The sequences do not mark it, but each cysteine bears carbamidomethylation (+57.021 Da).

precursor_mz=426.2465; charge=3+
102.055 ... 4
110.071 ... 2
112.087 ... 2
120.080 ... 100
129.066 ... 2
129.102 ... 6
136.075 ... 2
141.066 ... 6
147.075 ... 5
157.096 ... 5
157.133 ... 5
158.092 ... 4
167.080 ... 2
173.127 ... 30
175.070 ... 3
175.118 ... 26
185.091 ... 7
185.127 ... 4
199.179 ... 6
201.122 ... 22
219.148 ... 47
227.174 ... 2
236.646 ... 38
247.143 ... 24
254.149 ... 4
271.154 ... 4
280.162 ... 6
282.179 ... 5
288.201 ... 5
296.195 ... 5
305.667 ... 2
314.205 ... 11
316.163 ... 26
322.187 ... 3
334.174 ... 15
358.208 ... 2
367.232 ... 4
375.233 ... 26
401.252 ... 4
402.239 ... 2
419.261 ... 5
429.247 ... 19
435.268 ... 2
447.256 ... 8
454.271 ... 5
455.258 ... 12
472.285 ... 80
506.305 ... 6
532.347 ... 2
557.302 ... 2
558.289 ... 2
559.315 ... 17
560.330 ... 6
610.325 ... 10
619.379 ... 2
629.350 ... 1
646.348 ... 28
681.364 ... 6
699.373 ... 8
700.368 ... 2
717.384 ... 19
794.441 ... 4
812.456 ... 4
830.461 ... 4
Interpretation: FVSLIASSPSIR
Probability: 99%
Modified residues: none | Chemical formula: C58H97N15O17 | Monoisotopic mass: 1275.7187 Da | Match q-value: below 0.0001
Explained peaks: {"112.087": "Imm-R-NH3", "120.080": "Imm-F", "147.075": "int. SS-CO", "157.096": "int. SP-CO", "157.133": "int. IA-CO", "158.092": "y_1-NH3", "167.080": "int. SP-H2O", "173.127": "int. SL-CO", "175.070": "int. SS", "175.118": "y_1", "185.091": "int. SP", "185.127": "int. IA", "199.179": "int. LI-CO", "201.122": "int. SL", "219.148": "a_2", "227.174": "int. LI", "236.646": "y_4^2+", "247.143": "b_2", "271.154": "y_5-H2O^2+", "280.162": "y_5^2+", "288.201": "y_2", "296.195": "int. SLI-H2O", "314.205": "int. SLI", "316.163": "b_3-H2O", "334.174": "b_3", "358.208": "y_3-NH3", "375.233": "y_3", "419.261": "a_4", "429.247": "b_4-H2O", "447.256": "b_4", "454.271": "y_4-H2O", "455.258": "y_4-NH3", "472.285": "y_4", "559.315": "y_5", "646.348": "y_6", "699.373": "y_7-H2O", "717.384": "y_7", "812.456": "y_8-H2O", "830.461": "y_8"}

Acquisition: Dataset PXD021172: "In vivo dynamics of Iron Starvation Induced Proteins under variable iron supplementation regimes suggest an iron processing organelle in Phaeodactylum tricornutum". The material is from Phaeodactylum tricornutum. Proteins were subjected to digestion with trypsin. Instrument for these spectra: Q Exactive Plus.